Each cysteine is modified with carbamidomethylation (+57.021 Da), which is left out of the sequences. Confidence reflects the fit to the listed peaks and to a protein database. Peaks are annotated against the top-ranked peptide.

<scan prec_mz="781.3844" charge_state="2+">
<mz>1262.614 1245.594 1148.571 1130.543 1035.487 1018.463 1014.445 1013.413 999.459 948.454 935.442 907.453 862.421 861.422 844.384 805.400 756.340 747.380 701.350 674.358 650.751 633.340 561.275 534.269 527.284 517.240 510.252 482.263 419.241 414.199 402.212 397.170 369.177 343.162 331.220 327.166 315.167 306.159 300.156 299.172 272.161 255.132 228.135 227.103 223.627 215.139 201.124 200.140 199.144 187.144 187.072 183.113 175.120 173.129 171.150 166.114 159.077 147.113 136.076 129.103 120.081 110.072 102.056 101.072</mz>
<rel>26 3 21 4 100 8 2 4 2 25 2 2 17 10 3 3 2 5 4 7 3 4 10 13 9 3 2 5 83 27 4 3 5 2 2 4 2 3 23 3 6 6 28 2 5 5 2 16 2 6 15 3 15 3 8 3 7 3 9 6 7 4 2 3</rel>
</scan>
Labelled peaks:
1035.487 → y9
419.241 → y3
228.135 → int. IN
414.199 → b4
1262.614 → y11
948.454 → y8
300.156 → b3
1148.571 → y10
200.140 → int. IN-CO
187.072 → b2
175.120 → y1
534.269 → y4
861.422 → y7
527.284 → b5
1018.463 → y9-NH3
159.077 → a2
120.081 → immonium F
272.161 → a3
747.380 → y6
633.340 → y5
402.212 → y3-NH3
701.350 → b7
1245.594 → y11-NH3
397.170 → b4-NH3
173.129 → int. IS-CO
183.113 → int. IS-H2O
299.172 → int. AIN
517.240 → y4-NH3
201.124 → int. IS
315.167 → int. NIS
510.252 → b5-NH3
ID: DAINISSNNVDPFR
Reliability: 99%
Matched intensity: 77%
Bonds covered: 11 of 13
Organism: Trypanosoma brucei
Measured neutral mass: 1560.754 Da
Residues whose order the peaks leave open: D1-A2, P12-F13

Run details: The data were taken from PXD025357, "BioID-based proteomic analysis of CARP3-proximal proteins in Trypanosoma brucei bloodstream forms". Derived from Trypanosoma brucei. Conditions of this sample: material: cells; time: bloodstream form. enzyme=trypsin. Acquired on Q Exactive. Where isotope peaks gave a fragment's charge, it was converted to its singly charged m/z.